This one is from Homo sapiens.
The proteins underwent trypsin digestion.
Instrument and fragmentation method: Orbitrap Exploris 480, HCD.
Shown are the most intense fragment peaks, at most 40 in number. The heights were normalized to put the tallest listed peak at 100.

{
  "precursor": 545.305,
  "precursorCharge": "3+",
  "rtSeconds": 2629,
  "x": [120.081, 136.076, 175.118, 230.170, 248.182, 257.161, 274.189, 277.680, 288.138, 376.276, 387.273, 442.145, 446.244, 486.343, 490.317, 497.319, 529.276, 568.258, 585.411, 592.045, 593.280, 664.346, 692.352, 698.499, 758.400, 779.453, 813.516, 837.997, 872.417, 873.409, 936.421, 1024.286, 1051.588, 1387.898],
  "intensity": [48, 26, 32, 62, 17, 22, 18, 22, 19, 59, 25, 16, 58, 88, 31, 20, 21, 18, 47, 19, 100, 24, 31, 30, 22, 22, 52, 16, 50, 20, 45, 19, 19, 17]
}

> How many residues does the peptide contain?
Number of residues: 12.

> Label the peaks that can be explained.
175.118 y1; 274.189 y2; 387.273 y3; 486.343 y4; 585.411 y5; 698.499 y6; 813.516 y7; 446.244 b2; 593.280 b3; 692.352 b4; 936.421 b6; 257.161 y2-NH3; 872.417 b6-CH4SO; 230.170 intact tag

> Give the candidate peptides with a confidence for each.
[TMT6plex]-DTM[Oxidation]VEDLVVLVR, probability 99%